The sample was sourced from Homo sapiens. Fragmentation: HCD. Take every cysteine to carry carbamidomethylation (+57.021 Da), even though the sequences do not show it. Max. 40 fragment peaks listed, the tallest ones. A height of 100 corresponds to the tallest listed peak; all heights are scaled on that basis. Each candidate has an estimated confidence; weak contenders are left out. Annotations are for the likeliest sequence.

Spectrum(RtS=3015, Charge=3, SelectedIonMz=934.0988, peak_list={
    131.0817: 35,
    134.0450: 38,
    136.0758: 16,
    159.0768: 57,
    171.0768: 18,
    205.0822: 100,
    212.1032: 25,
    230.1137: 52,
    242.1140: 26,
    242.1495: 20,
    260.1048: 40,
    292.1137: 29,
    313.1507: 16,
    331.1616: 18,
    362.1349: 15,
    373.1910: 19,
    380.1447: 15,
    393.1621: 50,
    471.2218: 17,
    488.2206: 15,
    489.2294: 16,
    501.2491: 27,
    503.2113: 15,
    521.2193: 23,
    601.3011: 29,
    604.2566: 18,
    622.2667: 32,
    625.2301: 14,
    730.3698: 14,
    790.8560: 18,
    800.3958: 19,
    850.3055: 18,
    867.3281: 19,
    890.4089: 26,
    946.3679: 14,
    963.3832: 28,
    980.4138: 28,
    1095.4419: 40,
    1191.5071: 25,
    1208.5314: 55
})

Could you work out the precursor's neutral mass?
Take the m/z, subtract 1.00728, multiply what remains by 3, and you get 2799.275 Da.

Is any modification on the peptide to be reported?
No, there is none to report.

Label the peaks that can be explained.
131.08 is int SA-28, 134.05 is y1, 136.08 is Imm-Y, 159.08 is int SA, 205.08 is y2, 212.10 is int QT-18, 230.11 is int QT, 242.15 is int QI, 260.10 is int MQ, 292.11 is y3, 313.15 is int TQT-18, 331.16 is int TQT, 362.13 is b3-18, 373.19 is int IMQ, 380.14 is b3, 393.16 is y4, 471.22 is int NQID, 488.22 is int DIMQ, 501.25 is int MQLQ, 503.21 is y5-18, 521.22 is y5, 604.26 is y6-18, 622.27 is y6, 625.23 is b5, 850.31 is b7-17, 867.33 is b7, 963.38 is b8-17, 980.41 is b8, 1095.44 is b9, 1191.51 is b10-17, 1208.53 is b10

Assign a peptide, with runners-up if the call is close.
1. YSEMNNQIDIMQLQAAQTVTQTSAD (0.99)

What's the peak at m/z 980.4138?
The peak at m/z 980.4138 belongs to b8, i.e. the first 8 residues (YSEMNNQI), charge 1+.

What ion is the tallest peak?
The annotation at m/z 205.0822 is y2, which stands for the last 2 residues (AD), charge 1+.

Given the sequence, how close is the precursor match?
The mass error is +1.9 ppm, as the calculated m/z is 934.0970.